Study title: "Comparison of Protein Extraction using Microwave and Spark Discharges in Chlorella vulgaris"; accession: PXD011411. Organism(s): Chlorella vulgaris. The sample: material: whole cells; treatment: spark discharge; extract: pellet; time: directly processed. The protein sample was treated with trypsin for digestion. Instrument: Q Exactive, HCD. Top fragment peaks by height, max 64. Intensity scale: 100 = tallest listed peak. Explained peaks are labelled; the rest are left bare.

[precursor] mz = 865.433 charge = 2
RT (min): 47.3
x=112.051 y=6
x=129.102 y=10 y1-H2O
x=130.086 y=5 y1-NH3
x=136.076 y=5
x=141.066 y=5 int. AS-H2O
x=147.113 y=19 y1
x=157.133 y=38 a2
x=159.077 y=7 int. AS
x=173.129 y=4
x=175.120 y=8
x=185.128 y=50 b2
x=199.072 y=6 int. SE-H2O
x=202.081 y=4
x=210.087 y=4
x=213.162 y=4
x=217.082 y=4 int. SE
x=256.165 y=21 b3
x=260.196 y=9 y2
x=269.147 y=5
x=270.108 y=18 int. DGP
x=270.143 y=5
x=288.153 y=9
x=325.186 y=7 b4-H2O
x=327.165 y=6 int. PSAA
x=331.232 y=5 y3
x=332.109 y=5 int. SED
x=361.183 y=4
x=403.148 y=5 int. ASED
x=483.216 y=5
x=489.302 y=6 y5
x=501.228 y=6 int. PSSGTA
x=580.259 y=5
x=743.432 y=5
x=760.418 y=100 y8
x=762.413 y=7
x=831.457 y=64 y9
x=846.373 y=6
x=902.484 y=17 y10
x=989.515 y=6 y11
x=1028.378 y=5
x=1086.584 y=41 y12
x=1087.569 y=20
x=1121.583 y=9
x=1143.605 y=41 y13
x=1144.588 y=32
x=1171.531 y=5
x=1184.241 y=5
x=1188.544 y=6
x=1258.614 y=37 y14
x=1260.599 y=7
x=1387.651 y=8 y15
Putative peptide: ALASEDGPSAAPSSGTAIK
Confidence: 99%
Mods: none; Formula: C72H120N20O29; Backbone bonds with an ion: 14 of 18; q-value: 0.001; From protein: Uncharacterized protein (D9Q98_002407, A0A9D4TWF2); Protein positions: 181-199; Measured neutral mass: 1728.851 Da